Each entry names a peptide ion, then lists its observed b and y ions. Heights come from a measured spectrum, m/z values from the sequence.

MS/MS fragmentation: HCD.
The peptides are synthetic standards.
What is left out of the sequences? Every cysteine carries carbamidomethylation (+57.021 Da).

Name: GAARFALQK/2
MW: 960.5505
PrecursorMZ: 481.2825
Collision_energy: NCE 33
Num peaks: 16
129.0659 70 b2
147.1128 330 y1
200.1030 10 b3
275.1714 70 y2
287.6584 110 b6²⁺
344.2005 60 b7²⁺
356.2041 90 b4
388.2554 40 y3
417.2532 20 y7²⁺
459.2926 20 y4
503.2725 40 b5
574.3096 509 b6
606.3610 40 y5
687.3937 999 b7
762.4621 10 y6
815.4523 450 b8

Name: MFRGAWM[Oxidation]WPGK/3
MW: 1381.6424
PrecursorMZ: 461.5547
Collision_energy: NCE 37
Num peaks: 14
147.1128 260 y1
204.1343 430 y2
279.1162 10 b2
301.1870 999 y3
375.1812 30 b6²⁺
435.2173 60 b3
448.6989 10 b7²⁺
487.2664 130 y4
492.2387 60 b4
563.2759 190 b5
626.3082 40 y10²⁺
634.3018 40 y5
749.3552 200 b6
896.3906 50 b7

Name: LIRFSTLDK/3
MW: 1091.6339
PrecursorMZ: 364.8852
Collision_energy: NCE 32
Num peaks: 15
147.1128 999 y1
188.1155 10 y3²⁺
192.1419 20 b3²⁺
227.1754 40 b2
262.1397 999 y2
309.1921 20 b5²⁺
375.2238 220 y3
383.2765 170 b3
433.7402 260 y7²⁺
490.2822 519 y8²⁺
530.3449 30 b4
563.3035 60 y5
617.3770 70 b5
710.3719 70 y6
718.4246 280 b6

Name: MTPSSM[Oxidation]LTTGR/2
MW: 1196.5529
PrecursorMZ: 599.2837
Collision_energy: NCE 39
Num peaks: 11
175.1190 999 y1
232.1404 278 y2
233.0954 333 b2
333.1881 389 y3
434.2358 971 y4
483.2397 527 y9²⁺
547.3198 971 y5
694.3552 194 y6
781.3873 500 y7
868.4193 999 y8
965.4720 416 y9

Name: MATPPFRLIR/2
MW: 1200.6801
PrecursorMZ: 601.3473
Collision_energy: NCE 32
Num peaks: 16
175.1190 829 y1
203.0849 440 b2
288.2030 350 y2
304.1326 250 b3
401.2871 140 y3
449.7847 949 y7²⁺
457.7495 999 b8²⁺
500.3085 270 y8²⁺
514.2915 290 b9²⁺
535.8271 90 y9²⁺
645.3065 170 b6
801.4076 959 b7
801.5094 60 y6
898.5621 200 y7
914.4917 310 b8
1027.5757 280 b9

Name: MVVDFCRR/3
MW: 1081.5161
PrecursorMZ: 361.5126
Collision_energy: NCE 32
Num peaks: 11
175.1190 190 y1
231.1162 40 b2
246.1290 20 y3²⁺
319.6632 999 y4²⁺
331.2201 10 y2
377.1767 160 y5²⁺
426.7109 589 y6²⁺
476.2451 450 y7²⁺
491.2507 20 y3
638.3192 10 y4
753.3461 20 y5